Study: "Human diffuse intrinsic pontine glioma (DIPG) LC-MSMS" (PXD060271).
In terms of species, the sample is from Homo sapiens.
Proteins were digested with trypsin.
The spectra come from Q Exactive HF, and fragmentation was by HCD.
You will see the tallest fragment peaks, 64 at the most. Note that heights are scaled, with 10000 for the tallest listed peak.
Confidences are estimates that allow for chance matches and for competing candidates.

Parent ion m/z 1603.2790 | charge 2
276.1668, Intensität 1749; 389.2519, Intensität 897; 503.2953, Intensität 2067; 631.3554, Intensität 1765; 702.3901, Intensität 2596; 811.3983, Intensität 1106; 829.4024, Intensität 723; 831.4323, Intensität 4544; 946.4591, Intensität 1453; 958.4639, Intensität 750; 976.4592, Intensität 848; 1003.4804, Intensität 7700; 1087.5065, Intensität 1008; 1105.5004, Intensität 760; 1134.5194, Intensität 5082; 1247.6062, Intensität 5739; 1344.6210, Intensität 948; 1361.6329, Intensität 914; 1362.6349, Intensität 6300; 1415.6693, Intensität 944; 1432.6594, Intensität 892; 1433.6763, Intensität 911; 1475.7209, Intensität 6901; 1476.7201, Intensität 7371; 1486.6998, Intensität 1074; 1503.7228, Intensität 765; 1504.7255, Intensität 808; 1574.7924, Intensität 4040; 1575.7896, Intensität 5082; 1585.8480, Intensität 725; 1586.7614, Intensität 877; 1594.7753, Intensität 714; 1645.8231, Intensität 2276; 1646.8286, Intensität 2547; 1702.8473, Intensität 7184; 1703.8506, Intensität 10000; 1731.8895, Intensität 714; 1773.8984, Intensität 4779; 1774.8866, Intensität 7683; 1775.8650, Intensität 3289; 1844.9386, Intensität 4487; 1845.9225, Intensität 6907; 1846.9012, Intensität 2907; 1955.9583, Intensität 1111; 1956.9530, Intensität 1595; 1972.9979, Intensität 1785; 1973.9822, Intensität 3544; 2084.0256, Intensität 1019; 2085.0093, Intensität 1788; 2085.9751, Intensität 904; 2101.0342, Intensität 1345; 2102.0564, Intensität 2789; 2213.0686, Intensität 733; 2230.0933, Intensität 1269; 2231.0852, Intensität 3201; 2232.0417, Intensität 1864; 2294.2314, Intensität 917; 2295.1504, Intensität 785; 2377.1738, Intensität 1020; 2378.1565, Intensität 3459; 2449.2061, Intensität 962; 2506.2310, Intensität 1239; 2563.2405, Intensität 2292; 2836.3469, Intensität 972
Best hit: GLSISGEGGAFEQQAAGAVLDLMGDEAQNLTR
Certainty: 0.99
Close rivals: none
Calculated mass: 3204.5357 Da; Bond coverage: 21 of 31; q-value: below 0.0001; Source protein: ATP-dependent RNA helicase DDX54 (DDX54, Q8TDD1); Position in protein: 694-725; Taxon: Homo sapiens
Fragment annotation:
m/z 276.1668: y(2)
m/z 389.2519: y(3)
m/z 503.2953: y(4)
m/z 631.3554: y(5)
m/z 702.3901: y(6)
m/z 811.3983: b(10)-18
m/z 829.4024: b(10)
m/z 831.4323: y(7)
m/z 946.4591: y(8)
m/z 958.4639: b(11)-18
m/z 1003.4804: y(9)
m/z 1087.5065: b(12)-18
m/z 1134.5194: y(10)
m/z 1247.6062: y(11)
m/z 1344.6210: b(14)-17
m/z 1361.6329: b(14)
m/z 1362.6349: y(12)
m/z 1432.6594: b(15)
m/z 1475.7209: y(13)
m/z 1476.7201: y(13) 13C
m/z 1486.6998: b(16)-17
m/z 1503.7228: b(16)
m/z 1504.7255: b(16) 13C
m/z 1574.7924: y(14)
m/z 1575.7896: y(14) 13C
m/z 1594.7753: parent-17^2
m/z 1645.8231: y(15)
m/z 1646.8286: y(15) 13C
m/z 1702.8473: y(16)
m/z 1703.8506: y(16) 13C
m/z 1773.8984: y(17)
m/z 1774.8866: y(17) 13C
m/z 1844.9386: y(18)
m/z 1955.9583: y(19)-17
m/z 1956.9530: y(19)-17 13C
m/z 1972.9979: y(19)
m/z 2084.0256: y(20)-17
m/z 2101.0342: y(20)
m/z 2213.0686: y(21)-17
m/z 2230.0933: y(21)
m/z 2231.0852: y(21) 13C
m/z 2377.1738: y(22)